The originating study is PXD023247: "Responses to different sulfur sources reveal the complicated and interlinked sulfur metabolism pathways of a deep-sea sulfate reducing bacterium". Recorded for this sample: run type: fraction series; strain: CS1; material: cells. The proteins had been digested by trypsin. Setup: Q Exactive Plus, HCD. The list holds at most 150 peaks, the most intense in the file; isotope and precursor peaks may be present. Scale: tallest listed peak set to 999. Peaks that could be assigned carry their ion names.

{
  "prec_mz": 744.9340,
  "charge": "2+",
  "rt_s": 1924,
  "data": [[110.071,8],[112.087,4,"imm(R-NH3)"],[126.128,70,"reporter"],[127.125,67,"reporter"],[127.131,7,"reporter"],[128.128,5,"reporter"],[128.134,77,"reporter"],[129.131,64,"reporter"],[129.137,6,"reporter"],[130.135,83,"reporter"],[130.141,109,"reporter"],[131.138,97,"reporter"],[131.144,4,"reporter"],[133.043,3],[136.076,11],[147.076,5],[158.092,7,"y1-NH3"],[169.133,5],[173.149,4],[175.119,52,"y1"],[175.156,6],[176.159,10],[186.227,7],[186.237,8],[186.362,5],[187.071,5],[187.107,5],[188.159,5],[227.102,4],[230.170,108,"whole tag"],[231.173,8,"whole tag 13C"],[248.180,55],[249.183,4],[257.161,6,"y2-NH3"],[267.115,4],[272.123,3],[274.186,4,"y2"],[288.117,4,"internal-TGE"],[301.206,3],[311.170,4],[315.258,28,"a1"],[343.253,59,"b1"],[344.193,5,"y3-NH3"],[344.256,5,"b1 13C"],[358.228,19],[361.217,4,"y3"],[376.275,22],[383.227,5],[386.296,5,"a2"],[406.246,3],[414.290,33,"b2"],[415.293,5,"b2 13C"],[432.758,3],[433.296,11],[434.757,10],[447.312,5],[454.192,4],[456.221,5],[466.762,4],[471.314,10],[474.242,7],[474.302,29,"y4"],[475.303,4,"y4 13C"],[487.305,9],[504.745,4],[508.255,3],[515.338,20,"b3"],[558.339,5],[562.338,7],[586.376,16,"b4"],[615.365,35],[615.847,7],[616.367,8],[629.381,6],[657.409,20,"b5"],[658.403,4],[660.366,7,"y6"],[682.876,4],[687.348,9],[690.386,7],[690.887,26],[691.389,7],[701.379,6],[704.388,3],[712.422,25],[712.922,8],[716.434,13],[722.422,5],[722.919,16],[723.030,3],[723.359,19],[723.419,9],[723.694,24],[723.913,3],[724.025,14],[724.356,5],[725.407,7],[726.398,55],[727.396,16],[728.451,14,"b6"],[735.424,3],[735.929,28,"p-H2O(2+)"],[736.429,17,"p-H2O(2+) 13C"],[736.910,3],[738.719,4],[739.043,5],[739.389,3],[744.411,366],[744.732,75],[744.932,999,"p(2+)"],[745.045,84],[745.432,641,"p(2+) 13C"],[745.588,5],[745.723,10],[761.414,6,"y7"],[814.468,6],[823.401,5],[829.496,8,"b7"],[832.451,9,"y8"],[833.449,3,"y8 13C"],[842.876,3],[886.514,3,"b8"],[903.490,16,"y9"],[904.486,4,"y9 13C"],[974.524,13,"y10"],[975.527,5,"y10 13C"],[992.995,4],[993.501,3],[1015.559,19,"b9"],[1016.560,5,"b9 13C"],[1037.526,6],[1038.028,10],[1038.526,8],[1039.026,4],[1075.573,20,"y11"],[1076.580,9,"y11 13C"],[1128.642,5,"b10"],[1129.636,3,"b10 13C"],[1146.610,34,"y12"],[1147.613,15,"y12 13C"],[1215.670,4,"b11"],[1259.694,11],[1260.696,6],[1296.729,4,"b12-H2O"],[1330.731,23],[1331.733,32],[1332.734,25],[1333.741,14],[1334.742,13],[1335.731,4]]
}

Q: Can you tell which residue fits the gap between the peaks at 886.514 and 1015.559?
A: The residue matching the gap of 129.045 is glutamate (E), residue mass 129.043.

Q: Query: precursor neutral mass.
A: The calculation (m/z − 1.00728) × 2 returns 1487.853 Da.

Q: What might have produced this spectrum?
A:
* (+229.16)-LATAAATGELSVR | almost certain

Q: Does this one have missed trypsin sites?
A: No.